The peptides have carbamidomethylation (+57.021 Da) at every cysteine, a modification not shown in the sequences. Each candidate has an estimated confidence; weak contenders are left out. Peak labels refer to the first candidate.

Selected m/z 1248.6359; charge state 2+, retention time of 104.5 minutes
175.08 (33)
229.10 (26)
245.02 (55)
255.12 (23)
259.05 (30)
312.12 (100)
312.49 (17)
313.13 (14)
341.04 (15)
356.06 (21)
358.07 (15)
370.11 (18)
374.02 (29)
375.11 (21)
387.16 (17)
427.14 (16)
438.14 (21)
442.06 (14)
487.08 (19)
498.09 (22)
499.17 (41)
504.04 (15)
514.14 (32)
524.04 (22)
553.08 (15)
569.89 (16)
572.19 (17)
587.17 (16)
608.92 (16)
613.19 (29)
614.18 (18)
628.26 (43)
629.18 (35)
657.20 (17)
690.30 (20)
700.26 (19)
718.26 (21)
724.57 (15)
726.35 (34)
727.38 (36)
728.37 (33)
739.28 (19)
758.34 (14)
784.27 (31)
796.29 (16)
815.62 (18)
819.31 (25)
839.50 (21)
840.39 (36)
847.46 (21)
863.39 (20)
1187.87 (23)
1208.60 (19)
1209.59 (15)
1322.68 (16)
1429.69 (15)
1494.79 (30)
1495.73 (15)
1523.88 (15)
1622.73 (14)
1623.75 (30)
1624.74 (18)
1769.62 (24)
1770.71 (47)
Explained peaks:
175.08	y1
312.12	y2
427.14	y3
514.14	y4
613.19	y5
726.35	y6
839.50	y7
1208.60	y10
1622.73	y14
255.12	b2
370.11	b3
499.17	b4
628.26	b5
727.38	b6
1770.71	b15
1209.59	y10 13C
Candidate: (+27.99)-ILDEEVFEGDIQQLLLVSDHR (90%)
PTMs: formylation on the N-terminus
Formula: C110H174N28O38
Theoretical neutral mass: 2495.2544 Da
Precursor mass error: +1.1 ppm
Measured neutral mass: 2495.257 Da
Order not shown by the fragments: I1-L2, E8-I11, Q12-L14

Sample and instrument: The protease used was trypsin. Which fragmentation method? HCD. Fragment tolerance: 0.5 m/z.